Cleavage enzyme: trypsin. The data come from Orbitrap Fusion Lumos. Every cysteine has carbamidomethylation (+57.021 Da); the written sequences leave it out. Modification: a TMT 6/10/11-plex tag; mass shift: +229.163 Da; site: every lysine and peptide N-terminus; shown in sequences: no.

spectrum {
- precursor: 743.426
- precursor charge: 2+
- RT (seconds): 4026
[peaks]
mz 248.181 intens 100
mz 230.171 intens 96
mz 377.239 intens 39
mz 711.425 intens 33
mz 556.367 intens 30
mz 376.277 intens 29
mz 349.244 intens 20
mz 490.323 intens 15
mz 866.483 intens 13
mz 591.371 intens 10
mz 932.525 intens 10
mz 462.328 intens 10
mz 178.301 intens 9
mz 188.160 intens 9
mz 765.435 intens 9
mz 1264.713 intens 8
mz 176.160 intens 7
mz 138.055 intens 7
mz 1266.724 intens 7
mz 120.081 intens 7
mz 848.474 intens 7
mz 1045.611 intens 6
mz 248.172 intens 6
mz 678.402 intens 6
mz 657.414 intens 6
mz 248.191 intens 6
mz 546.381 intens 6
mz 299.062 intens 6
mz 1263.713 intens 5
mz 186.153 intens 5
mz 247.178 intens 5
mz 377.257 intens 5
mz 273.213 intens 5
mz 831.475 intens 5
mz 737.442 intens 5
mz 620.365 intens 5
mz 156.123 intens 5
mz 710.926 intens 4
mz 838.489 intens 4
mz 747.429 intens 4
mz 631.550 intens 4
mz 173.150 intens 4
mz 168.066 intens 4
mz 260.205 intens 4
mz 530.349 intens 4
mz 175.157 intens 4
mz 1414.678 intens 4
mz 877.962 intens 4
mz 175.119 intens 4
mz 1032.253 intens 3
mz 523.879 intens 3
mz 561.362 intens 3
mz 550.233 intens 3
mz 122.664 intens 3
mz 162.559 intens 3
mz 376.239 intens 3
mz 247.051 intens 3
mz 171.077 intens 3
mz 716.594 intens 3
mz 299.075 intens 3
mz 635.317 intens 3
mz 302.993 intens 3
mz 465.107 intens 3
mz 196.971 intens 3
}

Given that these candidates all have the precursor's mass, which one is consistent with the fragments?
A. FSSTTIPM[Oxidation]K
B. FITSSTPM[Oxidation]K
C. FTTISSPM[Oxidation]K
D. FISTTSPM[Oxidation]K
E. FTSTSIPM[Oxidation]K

(B)
Series b and y, matched ions: 4 for A, 8 for B, 4 for C, 6 for D and 4 for E.

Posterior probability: 0.99
Assigned peaks:
imm F: 120.081
tag ion: 230.171
a1: 349.244
y1: 376.277
b1: 377.239
a2: 462.328
b2: 490.323
y3-CH4SO: 556.367
b3: 591.371
y3: 620.365
y4-CH4SO: 657.414
b4: 678.402
precursor-CH4SO 2+: 711.425
a5: 737.442
b5-H2O: 747.429
b5: 765.435
y6-CH4SO: 831.475
a6: 838.489
b6-H2O: 848.474
b6: 866.483
y7-CH4SO: 932.525
y8-CH4SO: 1045.611